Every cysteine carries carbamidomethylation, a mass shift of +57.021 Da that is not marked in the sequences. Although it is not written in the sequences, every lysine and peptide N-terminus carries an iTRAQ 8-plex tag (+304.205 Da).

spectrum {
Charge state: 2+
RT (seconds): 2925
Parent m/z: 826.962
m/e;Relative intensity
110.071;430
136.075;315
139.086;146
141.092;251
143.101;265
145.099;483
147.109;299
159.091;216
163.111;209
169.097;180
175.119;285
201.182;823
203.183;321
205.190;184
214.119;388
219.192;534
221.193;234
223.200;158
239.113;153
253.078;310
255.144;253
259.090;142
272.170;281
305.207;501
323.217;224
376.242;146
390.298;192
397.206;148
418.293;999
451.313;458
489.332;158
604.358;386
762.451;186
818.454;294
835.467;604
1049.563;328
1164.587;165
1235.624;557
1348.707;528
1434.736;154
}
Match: IADVDISTYVPR [99%]
PTMs: only the fixed ones; Monoisotopic mass: 1651.9088 Da; Explained intensity: 37%; Cleavages seen: 6 of 11; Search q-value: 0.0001; Observed mass: 1651.909 Da
Peak assignments:
* 418.293 = b_1+
* 835.467 = y_7+
* 1235.624 = y_11+
* 604.358 = b_3+
* 1049.563 = y_9+
* 136.075 = immonium Y
* 818.454 = b_5+
* 175.119 = y_1+
* 272.170 = y_2+
* 255.144 = y_2-NH3+
* 390.298 = a_1+
* 1164.587 = y_10+
* 489.332 = b_2+

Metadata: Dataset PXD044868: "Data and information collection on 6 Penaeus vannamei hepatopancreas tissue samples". Sample species: Penaeus vannamei. Conditions of this sample: material: hepatopancreas; treatment: white spot syndrome virus infection; time: 12 h post infection. Proteins were cut into peptides with trypsin. MS instrument: Q Exactive HF.